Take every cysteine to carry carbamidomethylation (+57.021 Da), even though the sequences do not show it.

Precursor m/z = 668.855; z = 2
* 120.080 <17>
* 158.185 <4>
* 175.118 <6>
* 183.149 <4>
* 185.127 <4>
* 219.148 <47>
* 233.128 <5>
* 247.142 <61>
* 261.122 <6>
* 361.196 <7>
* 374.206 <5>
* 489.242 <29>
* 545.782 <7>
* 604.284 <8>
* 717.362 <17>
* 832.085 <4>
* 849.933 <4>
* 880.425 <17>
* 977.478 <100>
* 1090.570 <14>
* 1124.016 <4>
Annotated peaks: 175.118 is y1, 361.196 is y2, 604.284 is y4, 717.362 is y5, 880.425 is y6, 977.478 is y7, 489.242 is y7^2, 1090.570 is y8, 545.782 is y8^2, 247.142 is b2, 219.148 is a2, 233.128 is int. PY-28, 261.122 is int. PY, 374.206 is int. LPY, 120.080 is Imm-F
Suggested sequence: VFLPYLNEWR
Estimated probability: 0.99
Alternative assignments: -
PTMs: none | Formula: C66H93N15O15 | Source protein: Tumor susceptibility gene 101 protein (tsg-101, O76258) | Position in protein: 109-118 | Species: Caenorhabditis elegans | Residues the ladder does not order: V1-F2, N7-E8

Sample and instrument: The material is from Caenorhabditis elegans. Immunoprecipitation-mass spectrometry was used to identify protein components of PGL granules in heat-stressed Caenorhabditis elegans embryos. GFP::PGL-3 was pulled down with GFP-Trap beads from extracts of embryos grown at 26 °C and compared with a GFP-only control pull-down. The sample: material: embryos; treatment: heat stress (26 °C); extract: GFP-Trap immunoprecipitation. Peptides were generated by digestion with trypsin. Instrument: Orbitrap Exploris 480, HCD.